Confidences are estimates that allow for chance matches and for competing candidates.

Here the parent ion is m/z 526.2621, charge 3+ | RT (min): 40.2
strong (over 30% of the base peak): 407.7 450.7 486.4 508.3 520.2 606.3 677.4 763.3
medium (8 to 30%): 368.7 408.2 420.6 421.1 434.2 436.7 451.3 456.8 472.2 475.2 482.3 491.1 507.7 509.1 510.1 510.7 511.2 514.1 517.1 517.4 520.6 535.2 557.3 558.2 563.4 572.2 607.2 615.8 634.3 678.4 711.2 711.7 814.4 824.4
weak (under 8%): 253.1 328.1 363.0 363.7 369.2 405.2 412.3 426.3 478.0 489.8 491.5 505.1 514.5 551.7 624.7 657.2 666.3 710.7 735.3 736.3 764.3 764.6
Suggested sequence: [+304.2071]-EEAEHAMQTAR [99%]
Elemental formula: C58[13C]7H106N18[15N]2O23S | Share of listed intensity explained: 55% | Cleavages seen: 9 of 10 | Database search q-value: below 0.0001 | From protein: SPOR domain-containing protein (KY5_2265c, A0A291Q715) | Location: 43-53 | Organism: Streptomyces formicae | Residues whose order the peaks leave open: A10-R11
Peak assignments:
y7++	407.7
b1	434.2
b5++	450.7
y8++	472.2
y4	475.2
b6++	486.4
y9++	507.7
p-H2O+++	520.2
a2	535.2
b7++	551.7
b2 or y10-H2O++	563.4
y10++	572.2
y5 or a3	606.3
b8++	615.8
b3	634.3
b9++	666.3
y6	677.4
y6 isotope	678.4
b4	763.3
b4 isotope	764.3
y7	814.4

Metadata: The sample material stems from Streptomyces formicae. Sample conditions: material: whole-cell biomass; medium: SFM agar; time: 5 days growth. The protease here was trypsin. The measurements used Orbitrap Eclipse as the mass spectrometer and CID for fragmentation. Fragment masses are of low resolution, good to about 0.5 m/z.